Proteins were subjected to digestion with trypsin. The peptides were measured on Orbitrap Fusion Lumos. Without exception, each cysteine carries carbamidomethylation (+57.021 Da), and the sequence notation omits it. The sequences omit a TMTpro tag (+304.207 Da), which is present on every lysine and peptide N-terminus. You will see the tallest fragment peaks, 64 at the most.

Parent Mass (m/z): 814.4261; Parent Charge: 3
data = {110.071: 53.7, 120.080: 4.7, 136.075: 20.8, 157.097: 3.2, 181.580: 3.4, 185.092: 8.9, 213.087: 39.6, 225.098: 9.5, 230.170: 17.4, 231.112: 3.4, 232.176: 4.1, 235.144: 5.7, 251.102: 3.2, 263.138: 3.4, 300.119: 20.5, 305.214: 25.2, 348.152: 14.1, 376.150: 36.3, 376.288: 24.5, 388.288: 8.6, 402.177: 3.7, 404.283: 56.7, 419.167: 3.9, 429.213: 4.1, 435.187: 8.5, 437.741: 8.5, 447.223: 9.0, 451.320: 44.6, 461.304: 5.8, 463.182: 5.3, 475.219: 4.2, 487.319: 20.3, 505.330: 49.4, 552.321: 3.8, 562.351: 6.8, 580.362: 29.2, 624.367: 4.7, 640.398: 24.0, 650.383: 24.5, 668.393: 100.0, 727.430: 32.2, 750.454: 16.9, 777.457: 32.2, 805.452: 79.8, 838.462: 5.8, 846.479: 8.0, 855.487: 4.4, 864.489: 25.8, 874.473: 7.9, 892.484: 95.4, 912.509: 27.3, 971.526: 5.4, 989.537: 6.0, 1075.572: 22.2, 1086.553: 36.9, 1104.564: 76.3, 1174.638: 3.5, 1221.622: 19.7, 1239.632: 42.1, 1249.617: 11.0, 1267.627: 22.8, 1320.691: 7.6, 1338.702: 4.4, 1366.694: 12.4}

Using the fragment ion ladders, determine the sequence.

At charge 3+, a precursor m/z of 814.4261 gives a neutral mass of 2440.256 Da.

From the C-terminus, the y series, with water plus one proton (19.018) as its origin:
y1 451.320: +432.302 = K(+304.21)
y2 580.362: +129.042 = E
y3 727.430: +147.068 = F
y4 855.487: +128.057 = Q
y5 912.509: +57.022 = G
y6 1075.572: +163.063 = Y
y7 1174.638: +99.066 = V
The gap from the last y ion to the whole peptide (MH+) is 1266.63, which corresponds to an unread stretch

Series: b; read from: N-terminus; start: a proton (1.007):
b1 404.283: +403.276 = V with the terminal +304.21
b2 505.330: +101.047 = T
b3 668.393: +163.063 = Y
b4 805.452: +137.059 = H
b5 892.484: +87.032 = S
b6 989.537: +97.053 = P
b7 1104.564: +115.027 = D
b8 1267.627: +163.063 = Y
b9 1366.694: +99.067 = V

With a calculated mass of 2440.256 Da, VTYHSPDYVYGQFEK is the matched peptide.

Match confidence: 99%
Annotated peaks:
110.071: imm. H
120.080: imm. F
136.075: imm. Y
157.097: internal SP-CO
185.092: internal SP
213.087: internal PD
225.098: internal HS
235.144: internal YV-CO
263.138: internal YV
300.119: internal SPD
305.214: intact tag
376.150: internal PDY
376.288: a(1)+
402.177: internal TYH
404.283: b(1)+
437.741: b(5)-H2O++
451.320: y(1)+
463.182: internal SPDY
475.219: internal PDYV
487.319: b(2)-H2O+
505.330: b(2)+
562.351: y(2)-H2O+
580.362: y(2)+
640.398: a(3)+
650.383: b(3)-H2O+
668.393: b(3)+
727.430: y(3)+
777.457: a(4)+
805.452: b(4)+
838.462: y(4)-NH3+
855.487: y(4)+
864.489: a(5)+
874.473: b(5)-H2O+
892.484: b(5)+
912.509: y(5)+
971.526: b(6)-H2O+
989.537: b(6)+
1075.572: y(6)+
1086.553: b(7)-H2O+
1104.564: b(7)+
1174.638: y(7)+
1239.632: a(8)+
1249.617: b(8)-H2O+
1267.627: b(8)+
1338.702: a(9)+
1366.694: b(9)+